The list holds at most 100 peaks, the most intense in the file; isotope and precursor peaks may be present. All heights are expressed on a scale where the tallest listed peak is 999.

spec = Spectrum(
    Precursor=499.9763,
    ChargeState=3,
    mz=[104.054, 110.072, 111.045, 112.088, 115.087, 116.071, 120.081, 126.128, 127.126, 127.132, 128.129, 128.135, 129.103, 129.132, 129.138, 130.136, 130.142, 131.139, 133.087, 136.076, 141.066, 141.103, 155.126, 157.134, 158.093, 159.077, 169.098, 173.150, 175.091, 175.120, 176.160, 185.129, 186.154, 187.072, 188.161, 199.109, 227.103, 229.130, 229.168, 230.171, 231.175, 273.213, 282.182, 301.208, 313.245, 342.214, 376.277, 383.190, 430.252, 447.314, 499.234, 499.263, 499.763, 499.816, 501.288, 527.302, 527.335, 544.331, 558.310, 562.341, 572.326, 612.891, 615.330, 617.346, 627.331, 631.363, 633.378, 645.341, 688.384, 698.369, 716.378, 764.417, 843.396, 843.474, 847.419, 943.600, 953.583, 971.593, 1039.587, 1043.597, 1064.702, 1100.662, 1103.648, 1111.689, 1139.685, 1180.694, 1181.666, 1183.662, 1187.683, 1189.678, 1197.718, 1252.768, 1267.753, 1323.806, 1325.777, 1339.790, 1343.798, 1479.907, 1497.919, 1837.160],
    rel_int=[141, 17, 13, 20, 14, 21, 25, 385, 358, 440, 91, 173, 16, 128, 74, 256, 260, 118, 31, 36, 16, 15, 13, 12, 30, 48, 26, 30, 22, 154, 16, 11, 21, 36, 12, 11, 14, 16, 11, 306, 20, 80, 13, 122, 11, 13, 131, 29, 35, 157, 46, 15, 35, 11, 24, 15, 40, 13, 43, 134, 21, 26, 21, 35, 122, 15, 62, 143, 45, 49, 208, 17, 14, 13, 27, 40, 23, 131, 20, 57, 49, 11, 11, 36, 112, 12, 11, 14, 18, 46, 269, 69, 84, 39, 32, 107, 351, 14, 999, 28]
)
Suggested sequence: [TMT6plex]-APESK[TMT6plex]PALAR
P(correct): 0.99
Lower-ranked matches: none close
Monoisotopic mass: 1496.9081 Da
Mass error: -0.7 ppm
Backbone bonds with an ion: 7 of 9
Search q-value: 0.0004
Protein: proton-translocating NAD(P)(+) transhydrogenase (pntAb3, Q0K716)
Residues: 101-110
Protein's organism: Cupriavidus necator
Neutral mass: 1496.907 Da
Order not fixed by the main ion series: S4-K5, P6-A7
Labelled peaks: 175.120 -> y1; 527.335 -> y5; 1100.662 -> y8; 1197.718 -> y9; 301.208 -> b1; 527.302 -> b3; 971.593 -> b5; 1139.685 -> b7; 1252.768 -> b8; 1323.806 -> b9; 158.093 -> y1-17; 229.130 -> y2-17; 342.214 -> y3-17; 1180.694 -> y9-17; 953.583 -> b5-18; 273.213 -> a1; 943.600 -> a5; 1111.689 -> a7; 1497.919 -> prec; 282.182 -> internal PAL; 112.088 -> imm. R-17; 230.171 -> cleaved tag; 126.128 -> tag reporter; 127.126 -> tag reporter; 127.132 -> tag reporter; 128.129 -> tag reporter; 128.135 -> tag reporter; 129.132 -> tag reporter; 129.138 -> tag reporter; 130.136 -> tag reporter; 130.142 -> tag reporter; 131.139 -> tag reporter; 231.175 -> cleaved tag+i

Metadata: The sample derives from Cupriavidus necator H16. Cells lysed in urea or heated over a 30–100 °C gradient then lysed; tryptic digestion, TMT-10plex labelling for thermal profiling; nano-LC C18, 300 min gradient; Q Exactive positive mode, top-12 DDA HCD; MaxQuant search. Recorded for this sample: strain: H16; material: cells. enzyme=trypsin. Source instrument: Q Exactive. Multiply charged fragments may be listed at their singly charged m/z, since the data were charge-deconvoluted.